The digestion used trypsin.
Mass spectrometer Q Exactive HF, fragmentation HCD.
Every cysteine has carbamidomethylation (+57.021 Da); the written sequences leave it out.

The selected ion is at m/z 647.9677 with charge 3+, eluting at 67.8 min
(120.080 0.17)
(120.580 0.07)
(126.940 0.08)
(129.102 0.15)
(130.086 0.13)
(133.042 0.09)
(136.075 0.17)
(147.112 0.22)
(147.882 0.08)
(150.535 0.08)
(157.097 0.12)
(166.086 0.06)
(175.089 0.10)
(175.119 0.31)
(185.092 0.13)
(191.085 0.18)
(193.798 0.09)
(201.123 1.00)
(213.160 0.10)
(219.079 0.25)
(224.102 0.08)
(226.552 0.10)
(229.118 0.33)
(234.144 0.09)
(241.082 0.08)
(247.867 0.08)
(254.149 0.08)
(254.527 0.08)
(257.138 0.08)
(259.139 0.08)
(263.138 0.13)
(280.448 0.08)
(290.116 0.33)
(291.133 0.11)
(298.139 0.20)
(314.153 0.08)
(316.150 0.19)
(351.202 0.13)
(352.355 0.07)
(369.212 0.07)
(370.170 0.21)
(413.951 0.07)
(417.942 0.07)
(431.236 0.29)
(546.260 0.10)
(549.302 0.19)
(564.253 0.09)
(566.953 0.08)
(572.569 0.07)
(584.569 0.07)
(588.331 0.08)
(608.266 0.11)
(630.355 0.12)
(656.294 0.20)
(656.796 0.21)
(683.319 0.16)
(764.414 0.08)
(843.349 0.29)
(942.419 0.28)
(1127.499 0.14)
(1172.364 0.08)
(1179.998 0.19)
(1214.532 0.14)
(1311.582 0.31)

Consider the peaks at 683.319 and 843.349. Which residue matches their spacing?
Peak-to-peak difference 160.030; matches cysteine (C) with carbamidomethylation, residue mass 160.031.

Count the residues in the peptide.
Number of residues: 17.

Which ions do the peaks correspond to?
{"175.119": "y(1) +R", "431.236": "y(3) +QQ", "546.260": "y(4) +D", "683.319": "y(5) +H", "843.349": "y(6) +C", "942.419": "y(7) +V", "1127.499": "y(9) +GQ", "564.253": "y(9)++", "1214.532": "y(10) +S", "1311.582": "y(11) +P", "656.294": "y(11)++", "229.118": "b(2) +DL", "316.150": "b(3) +S", "298.139": "b(3)-H2O", "201.123": "a(2)", "157.097": "int PS-CO", "185.092": "int PS", "191.085": "int SM-CO", "219.079": "int SM", "290.116": "int SMA", "369.212": "int ALPS", "370.170": "int PSGQ", "133.042": "imm. C(cam)", "656.796": "y(11)++ iso1"}

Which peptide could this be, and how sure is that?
{"DLSMALPSGQVCHDQQR": 0.99}

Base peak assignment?
The peak at m/z 201.123 comes from a(2), that is, the first 2 residues (DL), charge 1+, minus CO.

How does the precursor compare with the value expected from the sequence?
The m/z calculates to 647.9684, so the error is -1.0 ppm.